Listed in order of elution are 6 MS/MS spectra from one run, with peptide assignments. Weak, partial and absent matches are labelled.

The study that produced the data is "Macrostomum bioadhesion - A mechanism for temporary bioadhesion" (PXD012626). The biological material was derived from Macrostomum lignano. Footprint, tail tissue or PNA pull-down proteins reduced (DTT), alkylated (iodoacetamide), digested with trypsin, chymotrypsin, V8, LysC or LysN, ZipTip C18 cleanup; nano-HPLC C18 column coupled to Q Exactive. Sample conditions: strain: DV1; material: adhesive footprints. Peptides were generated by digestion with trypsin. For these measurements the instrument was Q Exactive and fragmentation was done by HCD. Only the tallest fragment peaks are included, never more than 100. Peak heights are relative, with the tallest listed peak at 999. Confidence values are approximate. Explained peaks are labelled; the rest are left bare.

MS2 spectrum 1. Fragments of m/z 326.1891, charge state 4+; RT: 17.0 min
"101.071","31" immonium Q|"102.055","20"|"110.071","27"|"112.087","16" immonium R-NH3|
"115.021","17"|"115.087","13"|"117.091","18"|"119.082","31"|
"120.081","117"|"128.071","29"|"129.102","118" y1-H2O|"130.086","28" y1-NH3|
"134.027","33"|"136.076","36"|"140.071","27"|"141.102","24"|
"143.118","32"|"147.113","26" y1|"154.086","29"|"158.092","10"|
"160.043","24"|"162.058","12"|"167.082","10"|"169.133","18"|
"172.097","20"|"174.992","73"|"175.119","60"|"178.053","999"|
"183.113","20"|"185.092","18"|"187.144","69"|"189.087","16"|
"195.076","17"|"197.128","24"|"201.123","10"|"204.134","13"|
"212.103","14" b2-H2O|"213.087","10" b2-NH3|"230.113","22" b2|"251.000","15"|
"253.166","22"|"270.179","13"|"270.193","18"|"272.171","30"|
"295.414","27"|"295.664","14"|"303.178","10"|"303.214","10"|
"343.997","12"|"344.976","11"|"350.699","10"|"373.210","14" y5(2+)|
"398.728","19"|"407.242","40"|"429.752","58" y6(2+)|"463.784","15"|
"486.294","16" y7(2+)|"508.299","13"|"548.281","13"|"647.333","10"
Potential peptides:
1. TQTIIRPC[Carbamidomethyl]K[Carbamidomethyl]K (40%)

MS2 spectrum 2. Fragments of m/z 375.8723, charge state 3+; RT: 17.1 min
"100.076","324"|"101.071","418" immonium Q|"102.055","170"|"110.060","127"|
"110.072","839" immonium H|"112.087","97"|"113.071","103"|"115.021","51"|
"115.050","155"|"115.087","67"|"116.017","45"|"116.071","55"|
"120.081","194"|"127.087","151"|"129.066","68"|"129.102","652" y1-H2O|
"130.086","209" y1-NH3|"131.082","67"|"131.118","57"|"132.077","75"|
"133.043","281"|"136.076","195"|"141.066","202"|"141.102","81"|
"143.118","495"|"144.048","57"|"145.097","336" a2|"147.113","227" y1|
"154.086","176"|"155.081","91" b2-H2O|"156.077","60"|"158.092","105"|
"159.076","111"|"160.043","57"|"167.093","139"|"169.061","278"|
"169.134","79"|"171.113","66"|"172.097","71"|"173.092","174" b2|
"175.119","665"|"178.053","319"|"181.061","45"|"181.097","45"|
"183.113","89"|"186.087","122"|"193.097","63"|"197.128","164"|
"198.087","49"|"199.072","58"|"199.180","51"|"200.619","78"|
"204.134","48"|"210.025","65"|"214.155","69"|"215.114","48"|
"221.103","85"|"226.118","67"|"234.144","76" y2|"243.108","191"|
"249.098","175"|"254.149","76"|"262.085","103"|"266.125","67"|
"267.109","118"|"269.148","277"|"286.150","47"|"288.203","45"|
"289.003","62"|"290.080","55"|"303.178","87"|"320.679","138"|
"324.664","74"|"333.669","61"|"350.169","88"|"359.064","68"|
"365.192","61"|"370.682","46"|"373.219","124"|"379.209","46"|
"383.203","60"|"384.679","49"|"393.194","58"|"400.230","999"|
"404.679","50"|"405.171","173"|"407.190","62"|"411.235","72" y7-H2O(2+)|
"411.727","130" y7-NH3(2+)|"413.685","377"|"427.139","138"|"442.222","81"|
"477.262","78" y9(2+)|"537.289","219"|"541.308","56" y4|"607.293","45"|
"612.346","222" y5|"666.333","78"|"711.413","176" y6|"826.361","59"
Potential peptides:
1. ATGGQVAH[Carbamidomethyl]LSK (75%)

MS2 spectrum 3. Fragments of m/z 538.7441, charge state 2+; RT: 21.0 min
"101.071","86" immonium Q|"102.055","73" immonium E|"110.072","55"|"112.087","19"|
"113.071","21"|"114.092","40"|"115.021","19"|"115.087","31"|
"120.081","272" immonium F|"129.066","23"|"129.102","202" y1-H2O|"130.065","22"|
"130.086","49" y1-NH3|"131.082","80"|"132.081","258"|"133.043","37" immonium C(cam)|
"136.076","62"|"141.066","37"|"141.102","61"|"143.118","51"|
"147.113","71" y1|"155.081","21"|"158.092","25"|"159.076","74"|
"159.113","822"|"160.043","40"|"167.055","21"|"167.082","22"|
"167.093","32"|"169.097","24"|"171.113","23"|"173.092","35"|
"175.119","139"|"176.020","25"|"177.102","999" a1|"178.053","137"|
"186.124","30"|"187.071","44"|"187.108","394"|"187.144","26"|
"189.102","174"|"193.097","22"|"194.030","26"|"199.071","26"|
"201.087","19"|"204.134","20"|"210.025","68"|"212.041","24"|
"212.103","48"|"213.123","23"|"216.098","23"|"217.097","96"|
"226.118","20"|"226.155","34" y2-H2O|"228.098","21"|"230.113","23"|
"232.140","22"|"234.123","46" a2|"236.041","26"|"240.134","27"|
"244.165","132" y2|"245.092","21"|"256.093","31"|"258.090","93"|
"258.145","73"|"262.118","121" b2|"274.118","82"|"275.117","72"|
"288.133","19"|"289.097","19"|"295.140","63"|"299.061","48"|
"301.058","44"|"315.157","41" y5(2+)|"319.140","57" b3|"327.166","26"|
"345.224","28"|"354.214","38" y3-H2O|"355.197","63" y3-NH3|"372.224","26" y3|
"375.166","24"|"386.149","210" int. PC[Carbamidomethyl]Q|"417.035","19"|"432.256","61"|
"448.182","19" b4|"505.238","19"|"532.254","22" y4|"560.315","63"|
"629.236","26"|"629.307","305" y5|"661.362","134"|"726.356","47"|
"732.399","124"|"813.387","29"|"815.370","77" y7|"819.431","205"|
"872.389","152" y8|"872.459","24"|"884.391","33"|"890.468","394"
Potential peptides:
1. [Carbamidomethyl]-FGGEPC[Carbamidomethyl]QPK (85%)
Elemental formula: C46H69N13O15S
Precursor error: -1.9 ppm
Matched intensity: 37%
Bonds covered: 8 of 8
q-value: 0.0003

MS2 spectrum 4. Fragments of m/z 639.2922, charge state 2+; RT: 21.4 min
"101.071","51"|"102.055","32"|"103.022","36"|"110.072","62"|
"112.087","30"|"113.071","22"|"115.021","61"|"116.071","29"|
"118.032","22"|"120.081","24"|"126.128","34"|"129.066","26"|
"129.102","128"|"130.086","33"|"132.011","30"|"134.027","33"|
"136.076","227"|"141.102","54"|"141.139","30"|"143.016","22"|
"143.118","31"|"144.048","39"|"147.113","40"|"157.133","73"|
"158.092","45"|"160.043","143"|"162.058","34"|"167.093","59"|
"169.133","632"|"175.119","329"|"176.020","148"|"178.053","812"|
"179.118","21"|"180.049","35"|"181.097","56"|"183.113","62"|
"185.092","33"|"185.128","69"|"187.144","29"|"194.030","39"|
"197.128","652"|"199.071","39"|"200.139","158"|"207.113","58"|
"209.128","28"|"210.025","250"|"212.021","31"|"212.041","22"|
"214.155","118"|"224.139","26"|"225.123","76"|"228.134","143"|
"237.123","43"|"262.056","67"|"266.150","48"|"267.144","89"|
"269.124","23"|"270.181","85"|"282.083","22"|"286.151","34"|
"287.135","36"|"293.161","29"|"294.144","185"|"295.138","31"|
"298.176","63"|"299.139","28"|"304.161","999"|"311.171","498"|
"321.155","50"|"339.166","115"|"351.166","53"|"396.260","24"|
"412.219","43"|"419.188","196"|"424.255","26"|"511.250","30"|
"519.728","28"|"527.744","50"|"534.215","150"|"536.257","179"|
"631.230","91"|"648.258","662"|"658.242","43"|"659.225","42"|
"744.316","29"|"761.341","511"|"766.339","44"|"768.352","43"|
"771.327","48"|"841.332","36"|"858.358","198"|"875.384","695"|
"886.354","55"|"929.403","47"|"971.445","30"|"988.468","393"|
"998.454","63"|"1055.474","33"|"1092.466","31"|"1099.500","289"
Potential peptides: no confident match

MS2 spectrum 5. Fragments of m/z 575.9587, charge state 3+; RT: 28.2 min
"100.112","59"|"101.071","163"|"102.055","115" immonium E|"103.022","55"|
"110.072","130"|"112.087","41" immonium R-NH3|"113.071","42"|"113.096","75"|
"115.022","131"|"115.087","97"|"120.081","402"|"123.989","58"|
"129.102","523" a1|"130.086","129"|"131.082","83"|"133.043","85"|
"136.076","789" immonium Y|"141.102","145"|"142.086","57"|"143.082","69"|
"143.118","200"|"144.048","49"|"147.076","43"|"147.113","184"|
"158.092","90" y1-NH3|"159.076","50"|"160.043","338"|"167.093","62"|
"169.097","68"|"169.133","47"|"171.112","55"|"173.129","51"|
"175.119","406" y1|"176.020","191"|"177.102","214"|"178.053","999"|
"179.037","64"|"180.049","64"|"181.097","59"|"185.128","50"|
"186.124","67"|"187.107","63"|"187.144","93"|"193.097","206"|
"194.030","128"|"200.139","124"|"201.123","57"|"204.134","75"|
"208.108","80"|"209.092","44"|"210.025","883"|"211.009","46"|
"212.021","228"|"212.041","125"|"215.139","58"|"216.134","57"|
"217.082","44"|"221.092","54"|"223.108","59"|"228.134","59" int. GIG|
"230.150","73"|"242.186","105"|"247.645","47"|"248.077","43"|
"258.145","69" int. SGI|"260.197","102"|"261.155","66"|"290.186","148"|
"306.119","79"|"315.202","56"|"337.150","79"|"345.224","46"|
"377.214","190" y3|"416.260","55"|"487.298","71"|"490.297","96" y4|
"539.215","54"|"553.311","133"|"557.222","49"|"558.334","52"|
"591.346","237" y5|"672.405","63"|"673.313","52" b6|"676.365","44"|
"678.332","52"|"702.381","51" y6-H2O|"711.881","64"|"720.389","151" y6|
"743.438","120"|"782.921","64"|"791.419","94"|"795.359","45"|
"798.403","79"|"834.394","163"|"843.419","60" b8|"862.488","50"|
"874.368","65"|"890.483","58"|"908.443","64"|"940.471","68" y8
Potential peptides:
1. [Carbamidomethyl]-VDKESGIGYETITTR (45%)
2. VDK[Carbamidomethyl]ESGIGYETITTR (10%)
3. VDKE[Carbamidomethyl]SGIGYETITTR (5%)
4. VD[Carbamidomethyl]KESGIGYETITTR (5%)
Positional isomers that this scan does not fully resolve.

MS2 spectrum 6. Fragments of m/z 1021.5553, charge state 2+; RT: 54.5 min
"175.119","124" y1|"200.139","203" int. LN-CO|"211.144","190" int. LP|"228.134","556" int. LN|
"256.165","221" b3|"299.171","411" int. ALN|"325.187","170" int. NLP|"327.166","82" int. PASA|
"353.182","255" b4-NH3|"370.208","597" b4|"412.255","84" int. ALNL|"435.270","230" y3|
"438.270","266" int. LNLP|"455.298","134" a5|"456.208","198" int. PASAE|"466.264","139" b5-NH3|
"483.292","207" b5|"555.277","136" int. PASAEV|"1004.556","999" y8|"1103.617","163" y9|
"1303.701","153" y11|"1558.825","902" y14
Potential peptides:
1. AALNLPASAEVPPIFDFLR with an M+1 precursor (90%)
Elemental formula: C96H149N23O26
Matched intensity: 100%
Bonds covered: 8 of 18
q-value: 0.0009